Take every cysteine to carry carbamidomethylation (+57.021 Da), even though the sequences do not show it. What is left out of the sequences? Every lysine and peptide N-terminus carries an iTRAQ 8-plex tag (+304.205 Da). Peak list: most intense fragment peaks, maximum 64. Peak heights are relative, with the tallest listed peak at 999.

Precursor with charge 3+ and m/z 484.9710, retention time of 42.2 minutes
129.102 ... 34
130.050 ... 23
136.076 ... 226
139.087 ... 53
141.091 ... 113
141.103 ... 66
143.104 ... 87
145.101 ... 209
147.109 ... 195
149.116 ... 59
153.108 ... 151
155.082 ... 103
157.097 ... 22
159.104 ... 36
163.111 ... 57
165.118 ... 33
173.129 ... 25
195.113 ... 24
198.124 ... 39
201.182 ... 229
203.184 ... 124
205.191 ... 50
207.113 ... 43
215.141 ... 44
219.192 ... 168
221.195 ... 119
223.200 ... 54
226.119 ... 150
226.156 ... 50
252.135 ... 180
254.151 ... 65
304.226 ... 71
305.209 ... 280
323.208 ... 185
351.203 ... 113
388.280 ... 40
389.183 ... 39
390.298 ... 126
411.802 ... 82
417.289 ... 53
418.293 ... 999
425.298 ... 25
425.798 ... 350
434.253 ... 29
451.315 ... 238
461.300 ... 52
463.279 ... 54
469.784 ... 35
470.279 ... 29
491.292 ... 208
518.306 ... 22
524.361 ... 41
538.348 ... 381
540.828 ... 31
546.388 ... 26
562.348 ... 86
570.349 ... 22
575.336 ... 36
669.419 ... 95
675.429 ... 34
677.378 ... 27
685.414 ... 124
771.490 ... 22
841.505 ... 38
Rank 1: IPPGVFSK
Match confidence: 0.99
Modified residues: only the fixed ones; Formula: C55[13C]14H113N15[15N]2O16; Theoretical neutral mass: 1451.8962 Da; Mass error: -3.4 ppm; Matched intensity: 39%; Bond coverage: 7 of 7; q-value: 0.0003; Protein: Proline and arginine rich end leucine rich repeat protein (PRELP, A0A8C2R371); Species: Capra hircus; Residues whose order the peaks leave open: none
Assigned peaks: 252.135 [internal PPG], 254.151 [internal PGV], 305.209 [tag ion], 351.203 [internal PPGV], 390.298 [a1], 418.293 [b1], 451.315 [y1], 469.784 [y6^2+], 518.306 [y7^2+], 538.348 [y2], 669.419 [b4], 685.414 [y3], 841.505 [y5]

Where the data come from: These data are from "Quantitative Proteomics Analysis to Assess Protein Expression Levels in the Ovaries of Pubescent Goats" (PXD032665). Species of origin: Capra hircus. Experimental condition: strain: Anhui white goat; material: ovary; itraq mix: prepubertal and pubertal ovaries. Digestion of the proteins employed trypsin. MS instrument: Q Exactive HF.